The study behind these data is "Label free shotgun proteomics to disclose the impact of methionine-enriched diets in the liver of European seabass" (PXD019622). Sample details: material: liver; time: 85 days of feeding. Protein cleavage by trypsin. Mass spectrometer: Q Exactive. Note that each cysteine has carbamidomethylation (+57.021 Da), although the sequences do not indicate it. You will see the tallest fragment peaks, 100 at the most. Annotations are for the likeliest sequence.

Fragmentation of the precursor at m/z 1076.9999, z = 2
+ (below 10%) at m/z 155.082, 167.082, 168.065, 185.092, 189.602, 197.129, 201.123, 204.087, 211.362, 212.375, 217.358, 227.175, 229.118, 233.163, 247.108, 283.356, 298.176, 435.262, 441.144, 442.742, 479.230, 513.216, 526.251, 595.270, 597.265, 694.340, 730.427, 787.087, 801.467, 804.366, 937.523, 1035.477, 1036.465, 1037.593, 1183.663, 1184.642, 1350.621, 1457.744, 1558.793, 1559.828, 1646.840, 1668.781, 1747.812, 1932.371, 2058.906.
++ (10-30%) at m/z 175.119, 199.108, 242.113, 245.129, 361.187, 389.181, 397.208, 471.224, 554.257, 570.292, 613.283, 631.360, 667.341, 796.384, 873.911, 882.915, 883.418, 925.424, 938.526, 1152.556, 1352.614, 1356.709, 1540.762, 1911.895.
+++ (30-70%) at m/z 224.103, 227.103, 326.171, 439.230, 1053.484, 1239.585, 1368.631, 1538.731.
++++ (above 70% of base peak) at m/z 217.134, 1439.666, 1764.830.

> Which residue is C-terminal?
R = arginine.

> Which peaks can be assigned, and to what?
* 175.119 = y1 +R
* 439.230 = y3 +TY
* 554.257 = y4 +D
* 667.341 = y5 +L
* 796.384 = y6 +E
* 925.424 = y7 +E
* 1053.484 = y8 +Q
* 1152.556 = y9 +V
* 1239.585 = y10 +S
* 1368.631 = y11 +E
* 1439.666 = y12 +A
* 1538.731 = y13 +V
* 1764.830 = y15 +PE
* 882.915 = y15 2+
* 1911.895 = y16 +F
* 242.113 = b3 +GSP
* 389.181 = b4 +F
* 1035.477 = y8-H2O
* 1036.465 = y8-NH3
* 1350.621 = y11-H2O
* 1747.812 = y15-NH3
* 873.911 = y15-H2O 2+
* 224.103 = b3-H2O
* 597.265 = b6-H2O
* 361.187 = a4
* 167.082 = internal SP-H2O
* 185.092 = internal SP
* 199.108 = internal PE-CO
* 201.123 = internal EV-CO
* 217.134 = internal PF-CO
* 227.103 = internal PE
* 229.118 = internal EV
* 245.129 = internal PF
* 326.171 = internal PEV
* 397.208 = internal PEVA
* 471.224 = internal PFPE
* 526.251 = internal PEVAE
* 570.292 = internal PFPEV
* 613.283 = internal PEVAES
* 883.418 = y15 2+ isotope

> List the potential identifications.
GSPFPEVAESVQEELDTYR, probable